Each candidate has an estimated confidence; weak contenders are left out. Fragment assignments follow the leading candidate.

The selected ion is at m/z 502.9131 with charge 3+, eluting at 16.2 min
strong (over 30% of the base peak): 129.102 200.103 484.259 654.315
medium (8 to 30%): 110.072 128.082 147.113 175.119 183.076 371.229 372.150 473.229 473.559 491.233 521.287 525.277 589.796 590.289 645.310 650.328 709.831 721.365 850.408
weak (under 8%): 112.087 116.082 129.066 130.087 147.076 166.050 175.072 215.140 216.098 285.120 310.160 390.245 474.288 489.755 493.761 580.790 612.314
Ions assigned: y1 +K (147.113) | y3 +SR (390.245) | y4 +M (521.287) | y5 +E (650.328) | y6 +A (721.365) | y7 +E (850.408) | y8^2 +K (489.755) | y9^2 +A (525.277) | y10^2 +E (589.796) | y11^2 +E (654.315) | b2 +AQ (200.103) | y1-H2O (129.102) | y1-NH3 (130.087) | y10-H2O^2 (580.790) | y11-H2O^2 (645.310) | y12-NH3^2 (709.831) | b2-NH3 (183.076) | immonium R-NH3 (112.087)
Likeliest peptide: AQEEAKEAEMSRK
Conf.: 99%
Formula: C60H103N19O24S
Theoretical neutral mass: 1505.7144 Da
Mass error: +2.0 ppm
Matched intensity: 52%
Bonds covered: 10 of 12
Organism: Homo sapiens
Neutral mass: 1505.717 Da
Order not fixed by the main ion series: A1-Q2, S11-R12

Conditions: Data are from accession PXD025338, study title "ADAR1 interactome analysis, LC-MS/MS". Sample from Homo sapiens. Experimental condition: strain: HEK-293T; material: cells. The peptides come from proteins digested with trypsin. Acquired on Q Exactive with HCD.